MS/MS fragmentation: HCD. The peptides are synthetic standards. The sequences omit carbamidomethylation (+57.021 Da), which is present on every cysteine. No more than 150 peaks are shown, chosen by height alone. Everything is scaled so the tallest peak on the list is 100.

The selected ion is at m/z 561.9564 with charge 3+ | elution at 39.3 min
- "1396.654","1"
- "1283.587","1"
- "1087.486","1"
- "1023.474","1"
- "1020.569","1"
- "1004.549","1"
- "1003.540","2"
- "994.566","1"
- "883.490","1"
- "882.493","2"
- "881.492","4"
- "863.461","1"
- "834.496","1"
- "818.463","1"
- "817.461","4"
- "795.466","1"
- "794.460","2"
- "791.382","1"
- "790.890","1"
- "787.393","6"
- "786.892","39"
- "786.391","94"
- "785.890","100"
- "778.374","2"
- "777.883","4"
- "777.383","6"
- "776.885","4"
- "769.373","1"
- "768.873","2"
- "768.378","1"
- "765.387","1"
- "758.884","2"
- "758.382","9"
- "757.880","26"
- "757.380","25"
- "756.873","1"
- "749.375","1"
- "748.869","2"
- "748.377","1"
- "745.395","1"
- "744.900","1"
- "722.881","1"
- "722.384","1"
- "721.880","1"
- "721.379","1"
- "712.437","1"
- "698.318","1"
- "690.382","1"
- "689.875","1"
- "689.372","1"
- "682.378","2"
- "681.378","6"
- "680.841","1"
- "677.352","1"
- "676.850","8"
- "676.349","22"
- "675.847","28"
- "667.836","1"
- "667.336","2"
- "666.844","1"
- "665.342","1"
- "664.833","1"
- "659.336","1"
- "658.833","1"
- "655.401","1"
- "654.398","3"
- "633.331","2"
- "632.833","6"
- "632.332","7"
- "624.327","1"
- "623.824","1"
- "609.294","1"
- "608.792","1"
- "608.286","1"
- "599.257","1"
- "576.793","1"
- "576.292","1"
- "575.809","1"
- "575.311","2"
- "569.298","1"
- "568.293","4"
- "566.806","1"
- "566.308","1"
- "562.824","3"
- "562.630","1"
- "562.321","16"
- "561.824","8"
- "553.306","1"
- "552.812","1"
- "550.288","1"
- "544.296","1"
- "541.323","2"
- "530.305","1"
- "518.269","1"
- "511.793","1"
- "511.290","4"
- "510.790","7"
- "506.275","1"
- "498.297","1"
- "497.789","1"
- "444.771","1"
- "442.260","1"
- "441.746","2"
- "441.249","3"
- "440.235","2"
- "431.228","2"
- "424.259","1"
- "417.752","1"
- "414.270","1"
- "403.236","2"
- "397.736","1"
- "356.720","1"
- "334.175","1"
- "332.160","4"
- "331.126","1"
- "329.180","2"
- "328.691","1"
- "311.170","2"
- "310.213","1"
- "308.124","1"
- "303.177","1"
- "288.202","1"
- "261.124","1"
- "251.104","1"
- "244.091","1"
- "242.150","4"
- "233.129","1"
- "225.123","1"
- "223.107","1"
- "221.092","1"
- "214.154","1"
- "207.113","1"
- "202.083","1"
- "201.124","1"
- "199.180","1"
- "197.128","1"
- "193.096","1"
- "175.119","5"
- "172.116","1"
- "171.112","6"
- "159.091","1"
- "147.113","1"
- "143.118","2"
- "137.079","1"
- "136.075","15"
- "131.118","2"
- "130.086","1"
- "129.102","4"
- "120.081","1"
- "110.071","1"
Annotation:
  136.075 Imm-Y
  137.079 Imm-Y isotope
  143.118 a2
  159.091 Imm-W
  171.112 b2
  172.116 b2 isotope
  175.119 y1
  193.096 int(GY-28)
  202.083 int(SN)
  221.092 int(GY)
  223.107 int(YS-28)
  244.091 int(NE)
  251.104 int(YS)
  288.202 y2
  308.124 int(GYS)
  331.126 int(SNE)
  334.175 b3
  417.752 y6^2+
  510.790 y7^2+
  511.290 y7^2+ isotope
  511.793 y7^2+ 2nd isotope
  541.323 y4-17
  566.308 y8-18^2+
  566.806 y8-18^2+ isotope
  575.311 y8^2+
  575.809 y8^2+ isotope
  623.824 y9-17^2+
  624.327 y9-17^2+ isotope
  632.332 y9^2+
  632.833 y9^2+ isotope
  633.331 y9^2+ 2nd isotope
  654.398 y5-17
  655.401 y5-17 isotope
  666.844 y10-18^2+
  667.336 y10-17^2+
  667.836 y10-17^2+ isotope
  675.847 y10^2+
  676.349 y10^2+ isotope
  676.850 y10^2+ 2nd isotope
  677.352 y10^2+ 3rd isotope
  748.377 y11-18^2+
  748.869 y11-17^2+
  749.375 y11-17^2+ isotope
  757.380 y11^2+
  757.880 y11^2+ isotope
  758.382 y11^2+ 2nd isotope
  758.884 y11^2+ 3rd isotope
  776.885 y12-18^2+
  777.383 y12-17^2+
  777.883 y12-17^2+ isotope
  785.890 y12^2+
  786.391 y12^2+ isotope
  786.892 y12^2+ 2nd isotope
  787.393 y12^2+ 3rd isotope
  817.461 y6-17
  818.463 y6-17 isotope
  834.496 y6
  1003.540 y7-17
  1004.549 y7-17 isotope
  1020.569 y7
  1396.654 b11
Likeliest peptide: IGYSNEWYLNRLR - 99%
Modifications: none; Formula: C77H114N22O21; Monoisotopic mass: 1682.8529 Da; Intensity explained: 78%; Bonds covered: 9 of 12; Neutral mass: 1682.847 Da